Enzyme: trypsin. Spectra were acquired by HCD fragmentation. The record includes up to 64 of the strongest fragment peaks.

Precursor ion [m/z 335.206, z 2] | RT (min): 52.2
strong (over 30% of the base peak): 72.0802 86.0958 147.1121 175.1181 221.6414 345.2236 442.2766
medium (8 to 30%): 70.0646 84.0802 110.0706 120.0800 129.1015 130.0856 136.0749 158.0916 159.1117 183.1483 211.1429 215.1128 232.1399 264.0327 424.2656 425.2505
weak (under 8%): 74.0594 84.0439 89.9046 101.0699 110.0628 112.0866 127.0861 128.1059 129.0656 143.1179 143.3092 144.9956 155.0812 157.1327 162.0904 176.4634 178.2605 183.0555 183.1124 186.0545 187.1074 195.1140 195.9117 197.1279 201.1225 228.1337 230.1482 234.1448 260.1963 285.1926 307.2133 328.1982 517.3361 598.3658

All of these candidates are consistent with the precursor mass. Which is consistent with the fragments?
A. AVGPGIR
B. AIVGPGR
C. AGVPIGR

C, peptide AGVPIGR. Matches (b and y ions) = 6 for A, 3 for B and 8 for C.

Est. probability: 0.99
Fragment assignments:
imm(P): 70.0646
imm(V): 72.0802
imm(L/I): 86.0958
a2: 101.0699
imm(R-NH3): 112.0866
b2: 129.0656
y1-NH3: 158.0916
y1: 175.1181
PI-CO internal: 183.1483
VP internal: 197.1279
PI internal: 211.1429
y2-NH3: 215.1128
y4^2: 221.6414
b3: 228.1337
y2: 232.1399
y3-NH3: 328.1982
y3: 345.2236
y4-H2O: 424.2656
y4-NH3: 425.2505
y4: 442.2766
y6: 598.3658